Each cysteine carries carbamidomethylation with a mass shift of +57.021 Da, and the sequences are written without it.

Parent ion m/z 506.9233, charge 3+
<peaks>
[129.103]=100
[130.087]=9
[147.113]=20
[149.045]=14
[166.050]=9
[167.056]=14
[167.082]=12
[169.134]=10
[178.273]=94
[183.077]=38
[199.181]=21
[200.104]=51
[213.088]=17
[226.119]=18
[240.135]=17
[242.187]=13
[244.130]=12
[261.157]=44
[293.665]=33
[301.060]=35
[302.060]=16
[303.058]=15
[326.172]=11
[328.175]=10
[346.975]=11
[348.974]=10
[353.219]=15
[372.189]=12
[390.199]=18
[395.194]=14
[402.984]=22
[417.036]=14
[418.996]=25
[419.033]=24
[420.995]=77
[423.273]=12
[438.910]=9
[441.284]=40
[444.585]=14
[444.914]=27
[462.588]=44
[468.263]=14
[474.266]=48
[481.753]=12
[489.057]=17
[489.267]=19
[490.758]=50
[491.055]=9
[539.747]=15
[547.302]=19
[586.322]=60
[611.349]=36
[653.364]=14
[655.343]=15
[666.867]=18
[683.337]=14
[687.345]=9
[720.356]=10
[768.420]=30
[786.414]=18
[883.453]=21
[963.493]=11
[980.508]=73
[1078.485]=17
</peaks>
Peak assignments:
147.113: y1
261.157: y2
390.199: y3
489.267: y4
586.322: y5
293.665: y5++
1078.485: y9
539.747: y9++
200.104: b2
441.284: b4
653.364: b6
129.103: y1-H2O
130.087: y1-NH3
244.130: y2-NH3
372.189: y3-H2O
655.343: y6-H3PO4
328.175: y6-H3PO4++
883.453: y8-H3PO4
980.508: y9-H3PO4
490.758: y9-H3PO4++
547.302: y10-H3PO4++
611.349: y11-H3PO4++
183.077: b2-NH3
423.273: b4-H2O
474.266: p-H3PO4+++
213.088: int(PD)
242.187: int(KL)
326.172: int(LPD)
Ranking: {"AQKLPDLS[Phospho]PVENK": "high, 99%"}
Modified residues: phosphorylation on S8; Calculated monoisotopic mass: 1517.7491 Da; Precursor error: -0.7 ppm; Neutral mass: 1517.748 Da; Stretches of unproven order: A1-Q2, K3-L4, P5-D6, L7-S8

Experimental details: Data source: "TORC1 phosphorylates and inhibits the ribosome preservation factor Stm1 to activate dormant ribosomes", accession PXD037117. The study covers Saccharomyces cerevisiae and Homo sapiens. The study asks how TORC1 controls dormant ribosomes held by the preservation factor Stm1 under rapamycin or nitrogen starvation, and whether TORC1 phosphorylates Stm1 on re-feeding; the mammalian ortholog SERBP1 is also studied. The sample: extract: phosphopeptides (Fe(III)-IMAC enrichment). For these measurements the instrument was Orbitrap Fusion Lumos.